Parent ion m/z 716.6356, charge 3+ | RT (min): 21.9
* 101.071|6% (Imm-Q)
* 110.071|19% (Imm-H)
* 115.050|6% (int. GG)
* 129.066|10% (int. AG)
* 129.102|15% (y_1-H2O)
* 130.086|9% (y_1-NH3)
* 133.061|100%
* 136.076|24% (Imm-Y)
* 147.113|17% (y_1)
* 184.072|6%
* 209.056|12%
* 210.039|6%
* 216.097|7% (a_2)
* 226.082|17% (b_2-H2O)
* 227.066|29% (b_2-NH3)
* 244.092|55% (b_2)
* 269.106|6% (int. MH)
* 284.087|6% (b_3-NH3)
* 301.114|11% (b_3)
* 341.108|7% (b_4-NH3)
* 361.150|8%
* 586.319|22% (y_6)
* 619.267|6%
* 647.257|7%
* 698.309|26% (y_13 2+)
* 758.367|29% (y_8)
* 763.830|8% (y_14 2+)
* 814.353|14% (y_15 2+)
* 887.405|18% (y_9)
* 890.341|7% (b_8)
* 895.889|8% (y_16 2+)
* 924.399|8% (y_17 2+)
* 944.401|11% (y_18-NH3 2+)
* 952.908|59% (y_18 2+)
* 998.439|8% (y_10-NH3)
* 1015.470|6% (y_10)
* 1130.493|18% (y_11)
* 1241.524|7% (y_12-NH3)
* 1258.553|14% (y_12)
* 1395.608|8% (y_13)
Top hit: DQGGYTMHQDQEGDTD[-18.0106]AGLK
Probability: 0.60
Also possible: DQGGYTMHQDQEGDT[-18.0106]DAGLK (0.25)
Same sequence; the site is what is uncertain.
Observed mass: 2146.885 Da

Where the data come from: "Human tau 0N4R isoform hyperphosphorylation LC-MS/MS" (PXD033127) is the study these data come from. The sample analysed here came from Homo sapiens. Experimental condition: material: recombinant tau 0N4R protein; genotype: wild type tau; treatment: PKA then SAPK4 phosphorylation. Cleaved with trypsin. The spectra were recorded on Q Exactive.